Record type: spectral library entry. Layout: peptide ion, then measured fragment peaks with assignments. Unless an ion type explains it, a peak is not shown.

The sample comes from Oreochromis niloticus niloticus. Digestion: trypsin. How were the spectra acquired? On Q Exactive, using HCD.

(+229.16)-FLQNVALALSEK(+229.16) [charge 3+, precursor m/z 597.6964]
101.0711	8 <Imm-Q>
120.0807	11 <Imm-F>
157.1332	19 <int AL-CO>
185.1281	17 <int AL>
230.1696	45 <cleaved tag>
376.2749	55 <y1>
377.2378	31 <b1>
490.3219	27 <b2>
505.3172	36 <y2>
592.3496	91 <y3>
618.3807	39 <b3>
704.4297	8 <a4>
705.4332	36 <y4>
732.4230	100 <b4>
776.4703	23 <y5>
803.4968	6 <a5>
831.4913	24 <b5>
889.5540	10 <y6>
902.5275	52 <b6>
1015.6125	6 <b7>
Estimated confidence: 0.99